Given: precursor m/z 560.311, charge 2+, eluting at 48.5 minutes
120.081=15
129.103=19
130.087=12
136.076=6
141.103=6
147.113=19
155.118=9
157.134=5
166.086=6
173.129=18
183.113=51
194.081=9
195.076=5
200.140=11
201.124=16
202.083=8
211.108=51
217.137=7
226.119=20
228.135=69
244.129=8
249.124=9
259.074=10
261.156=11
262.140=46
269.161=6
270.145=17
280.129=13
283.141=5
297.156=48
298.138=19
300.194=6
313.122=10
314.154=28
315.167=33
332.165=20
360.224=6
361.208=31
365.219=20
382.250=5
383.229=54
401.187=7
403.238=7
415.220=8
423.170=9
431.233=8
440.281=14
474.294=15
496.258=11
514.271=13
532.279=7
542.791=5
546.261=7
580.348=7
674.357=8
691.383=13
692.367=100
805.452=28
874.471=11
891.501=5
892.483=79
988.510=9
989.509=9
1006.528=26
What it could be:
- LNSLMSLVN[Deamidated]K (confidence 99%)
PTMs: deamidation on N9
Share of listed intensity explained: 69%
Stretches of unproven order: M5-S6
What each peak is: y1-H2O+ at 129.10, y1-NH3+ at 130.09, y1+ at 147.11, internal SL-CO at 173.13, internal SL-H2O at 183.11, a2+ at 200.14, internal SL at 201.12, internal NS at 202.08, b2-NH3+ at 211.11, b2+ at 228.14, y2-H2O+ at 244.13, y2+ at 262.14, b3-H2O+ at 297.16, b3-NH3+ at 298.14, internal SLV at 300.19, internal SLM-H2O at 314.15, b3+ at 315.17, internal SLM at 332.17, y3+ at 361.21, internal SLVN[Deamidated] at 415.22, internal MSLV at 431.23, y4+ at 474.29, y6-H2O+ at 674.36, y6+ at 692.37, y7+ at 805.45, y8-H2O+ at 874.47, y8+ at 892.48, y9-H2O+ at 988.51, y9-NH3+ at 989.51, y9+ at 1006.53

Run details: Sample origin: Homo sapiens. The proteins had been digested by trypsin. Fragmented by HCD.